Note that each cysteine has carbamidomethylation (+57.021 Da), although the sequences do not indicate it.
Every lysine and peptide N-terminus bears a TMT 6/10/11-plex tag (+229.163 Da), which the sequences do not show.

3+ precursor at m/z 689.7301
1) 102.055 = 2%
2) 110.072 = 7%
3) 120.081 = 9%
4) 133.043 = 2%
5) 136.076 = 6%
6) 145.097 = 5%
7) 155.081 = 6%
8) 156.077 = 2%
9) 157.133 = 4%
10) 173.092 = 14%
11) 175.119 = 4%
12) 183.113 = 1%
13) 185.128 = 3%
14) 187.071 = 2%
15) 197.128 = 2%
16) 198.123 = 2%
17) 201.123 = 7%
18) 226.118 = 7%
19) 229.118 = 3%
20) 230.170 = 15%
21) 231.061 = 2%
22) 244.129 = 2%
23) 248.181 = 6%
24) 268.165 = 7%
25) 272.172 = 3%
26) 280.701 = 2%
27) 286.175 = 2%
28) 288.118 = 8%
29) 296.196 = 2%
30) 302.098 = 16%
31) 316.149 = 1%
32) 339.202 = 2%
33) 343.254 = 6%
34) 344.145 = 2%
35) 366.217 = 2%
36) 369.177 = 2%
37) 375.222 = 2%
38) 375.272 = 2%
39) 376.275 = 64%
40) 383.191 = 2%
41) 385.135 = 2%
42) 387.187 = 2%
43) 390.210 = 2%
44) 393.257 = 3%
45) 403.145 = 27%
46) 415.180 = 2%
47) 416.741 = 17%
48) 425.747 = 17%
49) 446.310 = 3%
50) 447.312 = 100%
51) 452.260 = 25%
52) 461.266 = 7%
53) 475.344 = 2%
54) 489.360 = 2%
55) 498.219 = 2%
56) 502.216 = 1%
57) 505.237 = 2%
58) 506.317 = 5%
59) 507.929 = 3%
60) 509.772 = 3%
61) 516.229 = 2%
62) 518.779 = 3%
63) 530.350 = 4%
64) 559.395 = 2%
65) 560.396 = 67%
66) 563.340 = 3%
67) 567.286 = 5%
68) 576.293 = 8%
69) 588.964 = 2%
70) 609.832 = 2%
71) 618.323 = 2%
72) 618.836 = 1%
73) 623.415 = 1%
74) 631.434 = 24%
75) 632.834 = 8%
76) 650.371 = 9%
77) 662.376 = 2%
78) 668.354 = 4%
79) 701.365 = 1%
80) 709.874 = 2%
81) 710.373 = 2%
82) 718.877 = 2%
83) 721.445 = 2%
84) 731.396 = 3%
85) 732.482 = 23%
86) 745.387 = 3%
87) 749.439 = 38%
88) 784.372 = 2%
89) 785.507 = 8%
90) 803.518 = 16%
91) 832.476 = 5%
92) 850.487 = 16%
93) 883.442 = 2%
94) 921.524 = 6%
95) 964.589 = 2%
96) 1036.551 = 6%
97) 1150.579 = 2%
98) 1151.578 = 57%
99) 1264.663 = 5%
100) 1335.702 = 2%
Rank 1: LYGSVTAN(+0.98)DIATAIAK (0.99)
Modified residues: deamidation on N8; Formula: C87[13C]8H157N19[15N]2O29; Theoretical neutral mass: 2066.1665 Da; Share of listed intensity explained: 75%; Source protein: Large ribosomal subunit protein bL9 (rplI, A0ABX6NK14); Residues: 89-104; Measured neutral mass: 2066.168 Da; Order taken from the database: none
Labelled peaks: 447.312 = y2; 560.396 = y3; 376.275 = y1; 1151.578 = b9; 749.439 = b5; 403.145 = int. TAN(+0.98)D; 631.434 = y4; 732.482 = y5; 850.487 = b6; 302.098 = int. AN(+0.98)D; 803.518 = y6; 230.170 = tag ion; 173.092 = int. TA; 650.371 = b4; 288.118 = int. TAN(+0.98); 785.507 = y6-H2O; 268.165 = int. IAT-H2O; 201.123 = int. VT; 226.118 = int. GSV-H2O; 343.254 = b1; 155.081 = int. TA-H2O; 1036.551 = b8; 136.076 = immonium Y; 921.524 = b7; 832.476 = b6-H2O; 506.317 = b2; 145.097 = int. TA-CO; 1264.663 = b10; 157.133 = int. IA-CO; 393.257 = y6-H2O++; 185.128 = int. IA; 229.118 = int. DI; 563.340 = b3; 187.071 = int. AN(+0.98); 1335.702 = b11; 286.175 = int. IAT; 721.445 = a5; 280.701 = y3++; 244.129 = int. GSV; 387.187 = int. VTAN(+0.98); 231.061 = int. N(+0.98)D; 344.145 = int. N(+0.98)DI; 415.180 = int. AN(+0.98)DI; 183.113 = int. VT-H2O

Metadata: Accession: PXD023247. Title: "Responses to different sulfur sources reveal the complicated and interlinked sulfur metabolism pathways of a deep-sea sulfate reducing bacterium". The biological material was derived from Oceanidesulfovibrio marinus. Sample conditions: run type: fraction series; strain: CS1; material: cells. Proteolysis was carried out with trypsin. How were the spectra acquired? On Q Exactive Plus, using HCD.